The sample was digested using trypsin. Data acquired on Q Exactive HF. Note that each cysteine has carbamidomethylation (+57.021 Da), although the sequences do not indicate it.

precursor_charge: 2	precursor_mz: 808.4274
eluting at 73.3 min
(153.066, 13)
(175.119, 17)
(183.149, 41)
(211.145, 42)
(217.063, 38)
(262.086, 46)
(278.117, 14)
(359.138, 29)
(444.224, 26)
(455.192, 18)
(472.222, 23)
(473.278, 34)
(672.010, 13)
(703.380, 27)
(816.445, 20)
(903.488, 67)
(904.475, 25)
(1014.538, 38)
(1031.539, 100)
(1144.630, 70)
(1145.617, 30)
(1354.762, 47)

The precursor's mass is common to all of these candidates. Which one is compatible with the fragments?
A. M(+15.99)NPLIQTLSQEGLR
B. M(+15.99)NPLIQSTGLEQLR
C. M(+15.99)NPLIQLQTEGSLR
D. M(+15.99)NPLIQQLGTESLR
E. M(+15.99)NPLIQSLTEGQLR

E
Matched b and y ion counts: 9 for A, 9 for B, 8 for C, 8 for D and 12 for E.

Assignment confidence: 99%
Ion assignments:
175.12 y1
183.15 internal PL-CO
211.15 internal PL
262.09 b2
359.14 b3
444.22 a4
455.19 b4-NH3
472.22 b4
473.28 y4
703.38 y6
816.45 y7
903.49 y8
1014.54 b9
1031.54 y9
1144.63 y10
1354.76 y12